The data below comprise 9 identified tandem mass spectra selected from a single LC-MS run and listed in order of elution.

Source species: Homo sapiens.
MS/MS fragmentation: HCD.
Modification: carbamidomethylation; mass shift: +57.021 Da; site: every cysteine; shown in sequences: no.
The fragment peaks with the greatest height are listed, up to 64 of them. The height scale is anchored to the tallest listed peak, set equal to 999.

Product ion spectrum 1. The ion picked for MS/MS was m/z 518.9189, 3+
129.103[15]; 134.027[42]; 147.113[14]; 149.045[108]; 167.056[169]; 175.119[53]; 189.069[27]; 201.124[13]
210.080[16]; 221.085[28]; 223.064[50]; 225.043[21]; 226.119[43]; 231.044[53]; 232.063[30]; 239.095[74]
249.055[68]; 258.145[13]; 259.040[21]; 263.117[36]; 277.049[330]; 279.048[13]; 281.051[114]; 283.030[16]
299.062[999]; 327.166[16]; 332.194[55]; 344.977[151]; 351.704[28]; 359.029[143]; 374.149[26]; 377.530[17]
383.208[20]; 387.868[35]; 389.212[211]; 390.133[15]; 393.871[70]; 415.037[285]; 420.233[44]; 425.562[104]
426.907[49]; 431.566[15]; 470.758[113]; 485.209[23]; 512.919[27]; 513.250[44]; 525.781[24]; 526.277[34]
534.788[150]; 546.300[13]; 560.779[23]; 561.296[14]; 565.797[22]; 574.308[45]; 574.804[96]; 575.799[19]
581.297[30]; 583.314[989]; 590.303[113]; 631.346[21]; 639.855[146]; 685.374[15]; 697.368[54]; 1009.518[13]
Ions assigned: 175.119 is y1, 258.145 is internal-SLG, 327.166 is internal-PQT, 351.704 is y6++, 389.212 is y10+++, 420.233 is y7++, 426.907 is y11+++, 470.758 is y8++, 512.919 is p-NH3+++, 513.250 is p-NH3+++ iso1, 525.781 is y9-H2O++, 526.277 is y9-NH3++, 534.788 is y9++, 574.308 is y10-H2O++, 574.804 is y10-NH3++, 583.314 is y10++, 631.346 is y11-NH3++, 639.855 is y11++, 685.374 is y6-NH3, 697.368 is y12++
Matches:
- CDLPQTHSLGNRR as its M+1 isotope: highly likely, 90%
Chemical formula: C62H104N24O21S | Explained intensity: 38% | Cleavages seen: 8 of 12

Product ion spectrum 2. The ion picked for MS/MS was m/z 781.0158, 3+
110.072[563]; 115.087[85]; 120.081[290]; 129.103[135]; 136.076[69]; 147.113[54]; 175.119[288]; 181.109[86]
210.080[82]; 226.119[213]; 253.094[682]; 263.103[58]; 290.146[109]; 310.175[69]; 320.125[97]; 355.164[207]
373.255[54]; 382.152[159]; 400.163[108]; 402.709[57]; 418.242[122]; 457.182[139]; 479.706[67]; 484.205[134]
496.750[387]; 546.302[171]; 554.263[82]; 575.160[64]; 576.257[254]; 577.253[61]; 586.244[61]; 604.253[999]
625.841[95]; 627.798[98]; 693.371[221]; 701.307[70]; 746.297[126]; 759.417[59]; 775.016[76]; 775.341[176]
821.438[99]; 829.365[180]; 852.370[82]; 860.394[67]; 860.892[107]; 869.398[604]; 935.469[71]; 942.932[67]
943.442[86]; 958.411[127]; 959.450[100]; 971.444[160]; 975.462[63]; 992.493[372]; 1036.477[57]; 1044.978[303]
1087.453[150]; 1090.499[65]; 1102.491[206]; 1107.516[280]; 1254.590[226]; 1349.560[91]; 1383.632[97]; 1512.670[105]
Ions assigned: 110.072 is imm. H, 120.081 is imm. F, 226.119 is internal-PQ, 253.094 is b2, 263.103 is internal-DF, 320.125 is internal-DFG, 355.164 is internal-PQE, 382.152 is b3-H2O, 400.163 is b3, 402.709 is y7-NH3++, 457.182 is b4, 479.706 is b8++, 484.205 is internal-PQEE, 496.750 is y9++, 546.302 is y5, 554.263 is y10++, 576.257 is a5, 586.244 is b5-H2O, 604.253 is b5, 627.798 is y11++, 693.371 is y6, 701.307 is b6, 775.016 is p-H2O+++, 775.341 is p-NH3+++, 821.438 is y7, 829.365 is b7, 860.394 is y15-H2O++, 860.892 is y15-NH3++, 869.398 is y15++, 935.469 is y8, 942.932 is y16++, 958.411 is b8, 971.444 is y17++, 975.462 is y9-NH3, 992.493 is y9, 1036.477 is y18-NH3++, 1044.978 is y18++, 1087.453 is b9, 1090.499 is y10-NH3, 1102.491 is y19++, 1107.516 is y10, 1254.590 is y11, 1349.560 is b11, 1383.632 is y12, 1512.670 is y13
Matches:
- HDFGFPQEEFDGNQFQKAQ[Deamidated]A: highly likely, 85%
- HDFGFPQEEFDGNQFQ[Deamidated]KAQA: less likely, 10%
Chemical formula: C105H141N27O35 | Mass error: +7.4 ppm | Explained intensity: 83% | Cleavages seen: 15 of 19

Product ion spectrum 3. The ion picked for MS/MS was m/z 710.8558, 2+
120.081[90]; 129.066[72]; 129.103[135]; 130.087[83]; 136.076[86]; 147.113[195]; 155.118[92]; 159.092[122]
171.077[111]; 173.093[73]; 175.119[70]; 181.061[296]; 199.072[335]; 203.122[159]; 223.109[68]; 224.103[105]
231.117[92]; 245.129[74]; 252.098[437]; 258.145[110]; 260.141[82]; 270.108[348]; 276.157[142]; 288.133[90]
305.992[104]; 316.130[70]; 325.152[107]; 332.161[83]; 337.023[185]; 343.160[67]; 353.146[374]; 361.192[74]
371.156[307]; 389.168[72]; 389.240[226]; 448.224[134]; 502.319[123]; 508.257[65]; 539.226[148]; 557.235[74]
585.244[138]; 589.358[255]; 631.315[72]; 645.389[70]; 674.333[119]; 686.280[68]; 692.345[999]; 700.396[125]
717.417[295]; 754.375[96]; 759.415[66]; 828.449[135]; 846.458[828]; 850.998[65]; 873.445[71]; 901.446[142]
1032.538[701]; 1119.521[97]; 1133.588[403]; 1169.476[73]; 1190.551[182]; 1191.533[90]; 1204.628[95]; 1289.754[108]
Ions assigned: 129.103 is y1-H2O, 130.087 is y1-NH3, 147.113 is y1, 159.092 is imm. W, 173.093 is internal-AT, 199.072 is b2-H2O, 258.145 is y2-H2O, 260.141 is internal-TW-CO, 270.108 is b3-H2O, 276.157 is y2, 288.133 is internal-TW, 316.130 is internal-WE, 371.156 is b4-H2O, 389.168 is b4, 389.240 is y3, 508.257 is y8-NH3++, 557.235 is b5-H2O, 589.358 is y5, 686.280 is b6-H2O, 700.396 is y6-NH3, 717.417 is y6, 828.449 is y7-H2O, 846.458 is y7, 1032.538 is y8, 1133.588 is y9, 1204.628 is y10
Matches:
- [Acetyl]-SSATWEQSLLEK: almost certain, 99%
Chemical formula: C62H97N15O23 | Mass error: +6.2 ppm | Explained intensity: 50% | Cleavages seen: 9 of 11 | Species: Homo sapiens

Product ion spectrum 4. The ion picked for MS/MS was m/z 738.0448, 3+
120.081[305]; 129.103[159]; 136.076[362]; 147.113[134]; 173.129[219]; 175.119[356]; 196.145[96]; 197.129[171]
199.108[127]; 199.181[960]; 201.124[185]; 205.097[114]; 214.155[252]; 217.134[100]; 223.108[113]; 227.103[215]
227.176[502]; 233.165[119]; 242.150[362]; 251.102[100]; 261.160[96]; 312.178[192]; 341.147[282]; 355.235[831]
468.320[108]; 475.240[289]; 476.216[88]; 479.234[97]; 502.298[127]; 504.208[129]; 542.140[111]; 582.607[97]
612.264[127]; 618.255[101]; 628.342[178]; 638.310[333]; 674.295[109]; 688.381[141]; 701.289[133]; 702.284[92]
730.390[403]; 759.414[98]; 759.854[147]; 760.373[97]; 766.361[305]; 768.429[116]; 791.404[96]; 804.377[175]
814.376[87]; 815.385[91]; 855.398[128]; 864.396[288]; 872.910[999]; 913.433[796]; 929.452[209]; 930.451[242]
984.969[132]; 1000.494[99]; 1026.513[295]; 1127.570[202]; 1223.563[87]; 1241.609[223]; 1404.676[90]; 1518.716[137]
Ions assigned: 120.081 is imm. F, 136.076 is imm. Y, 175.119 is y1, 199.108 is internal-PE-CO, 199.181 is a2, 214.155 is internal-LQ-CO, 227.103 is internal-PE, 227.176 is b2, 233.165 is internal-IF-CO, 242.150 is internal-LQ, 261.160 is internal-IF, 312.178 is y2, 341.147 is internal-PEN, 355.235 is b3, 468.320 is b4, 475.240 is y3, 504.208 is internal-PENY, 618.255 is internal-PENYN, 638.310 is y4, 759.854 is y11++, 766.361 is y5, 815.385 is y12-H2O++, 864.396 is y13-NH3++, 872.910 is y13++, 913.433 is y6, 929.452 is y14++, 984.969 is y15-NH3++, 1026.513 is y7, 1127.570 is y8, 1241.609 is y9, 1404.676 is y10, 1518.716 is y11
Matches:
- LLQLPENYNTIFQYYHR: almost certain, 99%
Chemical formula: C104H150N26O28 | Mass error: +0.6 ppm | Explained intensity: 69% | Cleavages seen: 14 of 16 | Species: Homo sapiens

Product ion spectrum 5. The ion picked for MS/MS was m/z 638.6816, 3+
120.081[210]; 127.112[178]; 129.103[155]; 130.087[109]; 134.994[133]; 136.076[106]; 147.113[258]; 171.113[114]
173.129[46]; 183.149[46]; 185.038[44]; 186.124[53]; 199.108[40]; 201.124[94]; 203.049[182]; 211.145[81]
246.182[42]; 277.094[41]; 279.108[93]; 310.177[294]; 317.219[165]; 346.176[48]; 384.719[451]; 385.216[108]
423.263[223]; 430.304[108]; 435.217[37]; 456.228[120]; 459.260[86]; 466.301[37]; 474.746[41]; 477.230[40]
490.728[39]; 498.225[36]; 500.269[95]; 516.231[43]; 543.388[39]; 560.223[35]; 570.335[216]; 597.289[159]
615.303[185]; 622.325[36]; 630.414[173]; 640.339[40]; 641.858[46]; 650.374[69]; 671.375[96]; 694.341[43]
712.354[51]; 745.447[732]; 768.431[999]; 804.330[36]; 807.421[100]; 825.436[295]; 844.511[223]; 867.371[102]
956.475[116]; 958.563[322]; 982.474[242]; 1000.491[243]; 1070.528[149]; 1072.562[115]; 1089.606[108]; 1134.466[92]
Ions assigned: 129.103 is a2, 130.087 is y1-NH3, 147.113 is y1, 171.113 is internal-AV, 173.129 is internal-SI-CO, 183.149 is internal-PL-CO, 199.108 is internal-TP, 201.124 is internal-SI, 211.145 is internal-PL, 246.182 is y2, 317.219 is y3, 385.216 is b4, 430.304 is y4, 456.228 is internal-PLMN, 543.388 is y5, 597.289 is b6-H2O, 615.303 is b6, 630.414 is y6, 641.858 is y12-NH3++, 650.374 is y12++, 694.341 is b7-H2O, 712.354 is b7, 745.447 is y7, 807.421 is b8-H2O, 825.436 is b8, 844.511 is y8, 956.475 is b9, 958.563 is y9, 1070.528 is b10, 1072.562 is y10-NH3, 1089.606 is y10
Matches:
- VGVEETPLMNVDSILAVK: almost certain, 99%
Chemical formula: C84H144N20O28S | Mass error: +2.6 ppm | Explained intensity: 49% | Cleavages seen: 13 of 17 | Species: Homo sapiens

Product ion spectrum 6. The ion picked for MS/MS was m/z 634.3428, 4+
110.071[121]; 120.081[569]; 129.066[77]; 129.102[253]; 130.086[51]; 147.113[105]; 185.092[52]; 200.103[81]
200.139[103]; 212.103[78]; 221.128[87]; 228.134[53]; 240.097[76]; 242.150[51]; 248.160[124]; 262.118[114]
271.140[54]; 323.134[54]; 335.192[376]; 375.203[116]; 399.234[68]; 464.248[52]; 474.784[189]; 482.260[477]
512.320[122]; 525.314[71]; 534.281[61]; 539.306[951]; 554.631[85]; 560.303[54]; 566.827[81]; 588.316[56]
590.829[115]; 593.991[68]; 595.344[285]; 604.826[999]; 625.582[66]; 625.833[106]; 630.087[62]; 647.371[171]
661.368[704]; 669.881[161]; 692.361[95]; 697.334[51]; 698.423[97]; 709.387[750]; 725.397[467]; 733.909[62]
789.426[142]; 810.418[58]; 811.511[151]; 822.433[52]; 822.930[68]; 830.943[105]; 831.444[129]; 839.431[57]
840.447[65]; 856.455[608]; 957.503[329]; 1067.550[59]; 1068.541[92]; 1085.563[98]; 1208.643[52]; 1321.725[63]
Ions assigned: 110.071 is imm. H, 120.081 is imm. F, 129.102 is y1-H2O, 130.086 is y1-NH3, 147.113 is y1, 200.103 is internal-AQ, 200.139 is b2, 228.134 is internal-NL, 242.150 is internal-IQ, 248.160 is y2, 262.118 is internal-FN, 271.140 is internal-AQA, 335.192 is y3, 375.203 is internal-FNL, 399.234 is b4, 464.248 is y4-H2O, 474.784 is b9++, 482.260 is y4, 512.320 is b5, 534.281 is y9-H2O++, 539.306 is b10++, 560.303 is b15+++, 595.344 is y5, 604.826 is b11++, 630.087 is p-NH3++++, 661.368 is b12++, 692.361 is y6-NH3, 698.423 is b7, 709.387 is y6, 725.397 is b13++, 789.426 is b14++, 830.943 is b15-H2O++, 831.444 is b15-NH3++, 839.431 is y7-NH3, 856.455 is y7, 957.503 is y8, 1067.550 is y9-H2O, 1085.563 is y9, 1208.643 is b11, 1321.725 is b12
Matches:
- KAQAISVLHEMIQQTFNLFSTK: almost certain, 99%
Chemical formula: C114H184N30O33S | Mass error: +2.3 ppm | Explained intensity: 82% | Cleavages seen: 17 of 21

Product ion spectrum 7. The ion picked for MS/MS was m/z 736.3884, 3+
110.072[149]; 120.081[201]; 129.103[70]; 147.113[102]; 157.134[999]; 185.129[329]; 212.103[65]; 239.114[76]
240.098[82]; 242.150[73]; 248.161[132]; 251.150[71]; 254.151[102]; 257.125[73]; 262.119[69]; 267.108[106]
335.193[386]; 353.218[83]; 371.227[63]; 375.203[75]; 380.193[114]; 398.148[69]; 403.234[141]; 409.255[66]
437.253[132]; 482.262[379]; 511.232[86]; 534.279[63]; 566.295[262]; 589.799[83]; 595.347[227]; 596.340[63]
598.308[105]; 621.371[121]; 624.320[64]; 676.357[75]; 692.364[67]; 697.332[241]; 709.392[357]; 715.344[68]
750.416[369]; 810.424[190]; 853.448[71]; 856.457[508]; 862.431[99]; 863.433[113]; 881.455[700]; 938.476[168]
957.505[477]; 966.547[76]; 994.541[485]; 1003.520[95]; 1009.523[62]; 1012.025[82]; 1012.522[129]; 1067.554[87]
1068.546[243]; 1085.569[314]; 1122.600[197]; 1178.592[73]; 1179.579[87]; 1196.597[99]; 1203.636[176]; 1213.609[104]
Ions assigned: 110.072 is imm. H, 120.081 is imm. F, 129.103 is y1-H2O, 147.113 is y1, 157.134 is a2, 185.129 is b2, 239.114 is internal-HE-CO, 242.150 is internal-IQ, 248.161 is y2, 251.150 is internal-LH, 254.151 is b3-H2O, 257.125 is internal-QQ, 262.119 is internal-FN, 267.108 is internal-HE, 335.193 is y3, 353.218 is b4-H2O, 371.227 is b4, 375.203 is internal-FNL, 380.193 is internal-LHE, 398.148 is internal-HEM, 437.253 is internal-SVLH, 482.262 is y4, 511.232 is internal-LHEM, 534.279 is y9-H2O++, 595.347 is y5, 598.308 is y10-H2O++, 621.371 is b6, 676.357 is b12++, 692.364 is y6-NH3, 709.392 is y6, 750.416 is b7, 856.457 is y7, 862.431 is y14++, 881.455 is b8, 957.505 is y8, 966.547 is a9, 994.541 is b9, 1012.025 is y17++, 1012.522 is y17++ iso1, 1067.554 is y9-H2O, 1085.569 is y9, 1122.600 is b10, 1196.597 is y10-NH3
Matches:
- AISVLHEMIQQTFNLFSTK: almost certain, 99%
Chemical formula: C100H159N25O29S | Mass error: -1.0 ppm | Explained intensity: 77% | Cleavages seen: 16 of 18

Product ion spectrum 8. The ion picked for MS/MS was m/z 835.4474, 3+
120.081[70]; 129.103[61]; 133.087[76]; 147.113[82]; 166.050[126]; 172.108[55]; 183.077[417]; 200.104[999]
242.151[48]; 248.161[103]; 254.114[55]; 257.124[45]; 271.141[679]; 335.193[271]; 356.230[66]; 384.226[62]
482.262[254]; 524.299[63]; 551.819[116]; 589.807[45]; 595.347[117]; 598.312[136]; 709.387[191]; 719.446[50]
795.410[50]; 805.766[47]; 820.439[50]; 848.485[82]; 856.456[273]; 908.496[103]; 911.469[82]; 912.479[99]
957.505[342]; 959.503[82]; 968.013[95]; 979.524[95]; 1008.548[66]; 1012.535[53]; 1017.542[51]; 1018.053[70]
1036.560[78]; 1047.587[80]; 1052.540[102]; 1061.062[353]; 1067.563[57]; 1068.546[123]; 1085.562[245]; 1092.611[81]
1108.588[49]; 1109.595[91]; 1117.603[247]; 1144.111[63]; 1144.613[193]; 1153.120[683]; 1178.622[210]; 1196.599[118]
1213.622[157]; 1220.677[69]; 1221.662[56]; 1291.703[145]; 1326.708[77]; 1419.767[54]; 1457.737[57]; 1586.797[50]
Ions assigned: 120.081 is imm. F, 129.103 is y1-H2O, 147.113 is y1, 248.161 is y2, 335.193 is y3, 482.262 is y4, 595.347 is y5, 598.312 is y10-H2O++, 709.387 is y6, 856.456 is y7, 957.505 is y8, 1067.563 is y9-H2O, 1068.546 is y9-NH3, 1085.562 is y9, 1144.111 is y20-NH3++, 1144.613 is y20-NH3++ iso1, 1196.599 is y10-NH3, 1213.622 is y10, 1326.708 is y11
Matches:
- KAEAISVLHEVIQQTFNLFSTK as its M+1 isotope: highly likely, 90%
Chemical formula: C114H183N29O34 | Explained intensity: 32% | Cleavages seen: 11 of 21 | Species: Homo sapiens

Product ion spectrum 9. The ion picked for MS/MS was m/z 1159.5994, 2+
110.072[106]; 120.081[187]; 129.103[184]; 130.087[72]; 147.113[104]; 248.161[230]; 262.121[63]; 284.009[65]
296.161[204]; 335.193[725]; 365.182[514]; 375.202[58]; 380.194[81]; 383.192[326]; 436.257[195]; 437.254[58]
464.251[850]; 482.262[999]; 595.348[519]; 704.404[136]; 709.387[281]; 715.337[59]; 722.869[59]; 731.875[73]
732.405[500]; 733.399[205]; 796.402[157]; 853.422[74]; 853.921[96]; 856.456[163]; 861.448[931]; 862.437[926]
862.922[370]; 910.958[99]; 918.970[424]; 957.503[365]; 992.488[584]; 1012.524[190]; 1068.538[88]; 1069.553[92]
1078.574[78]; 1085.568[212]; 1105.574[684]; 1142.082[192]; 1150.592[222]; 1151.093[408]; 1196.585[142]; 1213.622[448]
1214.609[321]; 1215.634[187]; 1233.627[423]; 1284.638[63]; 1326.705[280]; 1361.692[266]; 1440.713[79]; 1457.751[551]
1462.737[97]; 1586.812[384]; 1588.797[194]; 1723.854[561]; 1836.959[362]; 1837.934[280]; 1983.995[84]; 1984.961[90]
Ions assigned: 110.072 is imm. H, 120.081 is imm. F, 129.103 is y1-H2O, 130.087 is y1-NH3, 147.113 is y1, 248.161 is y2, 262.121 is internal-FN, 296.161 is b3, 335.193 is y3, 365.182 is b4-H2O, 375.202 is internal-FNL, 380.194 is internal-LHE, 383.192 is b4, 437.254 is internal-SVLH, 464.251 is b5-H2O, 482.262 is b5, 595.348 is b6, 709.387 is y6, 722.869 is b13-H2O++, 731.875 is b13++, 732.405 is b7, 796.402 is b14-H2O++, 853.422 is b15-H2O++, 853.921 is b15-NH3++, 856.456 is y7, 861.448 is b8, 862.437 is b15++, 918.970 is b16++, 957.503 is y8, 992.488 is b9, 1068.538 is y9-NH3, 1085.568 is y9, 1105.574 is b10, 1150.592 is p-H2O++, 1151.093 is p-NH3++, 1196.585 is y10-NH3, 1213.622 is y10, 1215.634 is b11-H2O, 1233.627 is b11, 1326.705 is y11, 1361.692 is b12, 1440.713 is y12-NH3, 1457.751 is y12, 1462.737 is b13, 1723.854 is b15, 1983.995 is b17
Matches:
- [Gln->pyro-Glu]-QAISVLHEMIQQTFNLFSTK: almost certain, 99%
Chemical formula: C105H164N26O31S | Mass error: +2.8 ppm | Explained intensity: 81% | Cleavages seen: 17 of 19